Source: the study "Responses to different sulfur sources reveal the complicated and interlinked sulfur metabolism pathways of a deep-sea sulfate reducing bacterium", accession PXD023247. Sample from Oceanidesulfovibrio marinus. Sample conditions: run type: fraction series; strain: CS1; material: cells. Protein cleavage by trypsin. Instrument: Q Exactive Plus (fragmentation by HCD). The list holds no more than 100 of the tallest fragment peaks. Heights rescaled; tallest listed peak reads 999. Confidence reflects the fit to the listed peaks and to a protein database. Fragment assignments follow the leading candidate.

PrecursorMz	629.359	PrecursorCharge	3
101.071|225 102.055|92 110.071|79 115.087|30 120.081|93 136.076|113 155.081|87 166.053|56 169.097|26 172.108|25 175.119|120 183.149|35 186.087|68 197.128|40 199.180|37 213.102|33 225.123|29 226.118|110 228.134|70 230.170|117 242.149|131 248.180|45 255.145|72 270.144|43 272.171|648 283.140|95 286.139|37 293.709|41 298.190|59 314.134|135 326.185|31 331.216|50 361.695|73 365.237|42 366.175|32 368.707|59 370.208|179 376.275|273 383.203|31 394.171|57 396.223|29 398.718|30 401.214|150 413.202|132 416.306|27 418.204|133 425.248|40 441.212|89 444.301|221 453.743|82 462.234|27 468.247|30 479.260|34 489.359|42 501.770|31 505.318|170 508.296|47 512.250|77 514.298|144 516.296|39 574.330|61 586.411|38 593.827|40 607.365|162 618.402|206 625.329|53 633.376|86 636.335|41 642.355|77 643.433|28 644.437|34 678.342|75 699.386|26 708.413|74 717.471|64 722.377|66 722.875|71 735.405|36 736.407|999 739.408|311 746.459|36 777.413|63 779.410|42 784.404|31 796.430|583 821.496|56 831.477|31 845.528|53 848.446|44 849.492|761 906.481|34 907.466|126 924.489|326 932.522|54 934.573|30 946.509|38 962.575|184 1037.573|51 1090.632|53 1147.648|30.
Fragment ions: 175.12 is y1, 272.17 is y2, 401.21 is y3, 514.30 is y4, 642.36 is y5, 739.41 is y6, 370.21 is y6^2+, 796.43 is y7, 398.72 is y7^2+, 924.49 is y8, 1037.57 is y9, 331.22 is b1, 444.30 is b2, 607.37 is b3, 736.41 is b4, 849.49 is b5, 962.58 is b6, 1090.63 is b7, 1147.65 is b8, 255.15 is y2-NH3, 383.20 is y3-H2O, 625.33 is y5-NH3, 722.38 is y6-NH3, 361.70 is y6-NH3^2+, 779.41 is y7-NH3, 906.48 is y8-H2O, 907.47 is y8-NH3, 453.74 is y8-H2O^2+, 831.48 is b5-H2O, 416.31 is a2, 708.41 is a4, 821.50 is a5, 934.57 is a6, 155.08 is GP internal, 186.09 is QG internal, 226.12 is PQ internal, 242.15 is LQ internal, 283.14 is QGP internal, 396.22 is LQGP internal, 468.25 is PQIE internal, 101.07 is imm(Q), 102.06 is imm(E), 136.08 is imm(Y), 230.17 is whole tag
Match: [TMT6plex]-TIYELLQGPQIEPR
P(correct): 0.99
Also possible: nothing close
Mods: a TMT 6/10/11-plex tag on the N-terminus | Elemental formula: C83[13C]4H141N20[15N]O25 | Monoisotopic mass: 1885.0512 Da | Bond coverage: 13 of 13 | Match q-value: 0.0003 | From protein: Hydantoinase/oxoprolinase family protein (DQK91_07340, A0A6P1ZMB1) | Protein positions: 402-415 | Species: Oceanidesulfovibrio marinus | Neutral mass: 1885.055 Da | Stretches of unproven order: none